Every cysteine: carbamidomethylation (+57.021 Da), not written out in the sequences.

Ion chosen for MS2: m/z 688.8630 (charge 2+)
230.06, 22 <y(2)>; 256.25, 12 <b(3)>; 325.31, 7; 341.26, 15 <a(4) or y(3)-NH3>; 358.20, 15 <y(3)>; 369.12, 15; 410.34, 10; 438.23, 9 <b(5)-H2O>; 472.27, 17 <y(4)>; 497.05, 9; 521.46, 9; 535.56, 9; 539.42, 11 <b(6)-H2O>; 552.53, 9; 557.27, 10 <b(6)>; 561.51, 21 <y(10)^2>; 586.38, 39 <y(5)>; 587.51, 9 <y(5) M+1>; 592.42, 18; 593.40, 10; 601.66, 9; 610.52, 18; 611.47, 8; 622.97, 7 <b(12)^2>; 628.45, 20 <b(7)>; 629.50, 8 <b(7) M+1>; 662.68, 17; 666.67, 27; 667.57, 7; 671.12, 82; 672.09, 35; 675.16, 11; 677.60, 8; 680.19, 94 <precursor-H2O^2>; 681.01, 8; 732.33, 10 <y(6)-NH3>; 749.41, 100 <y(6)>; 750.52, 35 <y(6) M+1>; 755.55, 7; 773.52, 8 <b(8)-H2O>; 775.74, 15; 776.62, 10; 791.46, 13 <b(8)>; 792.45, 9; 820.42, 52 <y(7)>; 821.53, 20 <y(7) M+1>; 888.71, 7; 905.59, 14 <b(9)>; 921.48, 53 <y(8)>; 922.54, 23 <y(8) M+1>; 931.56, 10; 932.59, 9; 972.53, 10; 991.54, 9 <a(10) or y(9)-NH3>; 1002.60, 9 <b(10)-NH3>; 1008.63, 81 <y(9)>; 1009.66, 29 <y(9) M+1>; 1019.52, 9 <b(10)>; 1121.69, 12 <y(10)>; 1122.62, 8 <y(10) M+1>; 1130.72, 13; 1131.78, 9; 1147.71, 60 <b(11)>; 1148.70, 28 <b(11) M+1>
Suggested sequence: VGVLSTAYNNKPN
Estimated probability: 99%
Modifications: none | Calculated monoisotopic mass: 1375.7096 Da | Error: +1.4 ppm | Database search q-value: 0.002 | Protein: Pyridoxamine 5'-phosphate oxidase N-terminal domain-containing protein (NWMN_2282, A0A0H3KET0) | Residues: 19-31 | Organism: Staphylococcus aureus | Termini: one end was not made by the enzyme | Order taken from the database: V1-V3

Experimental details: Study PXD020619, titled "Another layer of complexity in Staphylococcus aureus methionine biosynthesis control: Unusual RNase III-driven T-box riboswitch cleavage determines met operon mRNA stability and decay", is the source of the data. Source organism: Staphylococcus aureus subsp. aureus str. Newman. Conditions of this sample: strain: Newman; material: cells; medium: chemically defined medium without methionine; treatment: methionine addition after methionine deprivation; dose: 10 mM methionine; time: 240 min after methionine addition; method: Orbitrap Elite, label-free. The sample was digested using trypsin. Fragmentation by CID. Fragment masses are of low resolution, good to about 0.5 m/z.